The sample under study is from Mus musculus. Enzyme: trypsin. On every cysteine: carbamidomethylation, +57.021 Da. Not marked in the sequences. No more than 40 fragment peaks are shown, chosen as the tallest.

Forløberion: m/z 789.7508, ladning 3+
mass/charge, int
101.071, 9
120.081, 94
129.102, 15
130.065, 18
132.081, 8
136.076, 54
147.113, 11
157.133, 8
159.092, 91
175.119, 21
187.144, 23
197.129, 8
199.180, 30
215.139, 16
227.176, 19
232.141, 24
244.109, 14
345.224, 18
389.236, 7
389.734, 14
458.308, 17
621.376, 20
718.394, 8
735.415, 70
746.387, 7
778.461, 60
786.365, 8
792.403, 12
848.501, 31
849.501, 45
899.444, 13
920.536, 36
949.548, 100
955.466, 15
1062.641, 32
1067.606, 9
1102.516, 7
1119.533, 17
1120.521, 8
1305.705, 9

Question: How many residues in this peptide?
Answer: Length: 21 residues.

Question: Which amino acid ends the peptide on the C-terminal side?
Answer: Arginine (R)

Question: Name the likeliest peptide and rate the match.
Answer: IITGQEEGAYGWITINYLLGR - 99%

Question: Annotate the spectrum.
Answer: {"y8": 949.548, "imm. W": 159.092, "y6": 735.415, "imm. Y": 136.076, "y9": 1062.641, "y7": 848.501, "a2": 199.180, "y2": 232.141, "internal-IT-28": 187.144, "y1": 175.119, "y5": 621.376, "b2": 227.176, "y3": 345.224, "y4": 458.308, "b11": 1119.533, "internal-IT": 215.139, "internal-GW": 244.109, "b9": 899.444, "imm. Q": 101.071, "internal-IT-18": 197.129, "y6-17": 718.394, "b11-17": 1102.516}
Likely interfering peptide: LLAM(ox)M(ox)TVYFGSGFAAPFFIVR (3+), giving y6 778.461, b7 792.403, y7 849.501, y8 920.536, b8 955.466, y9 1067.606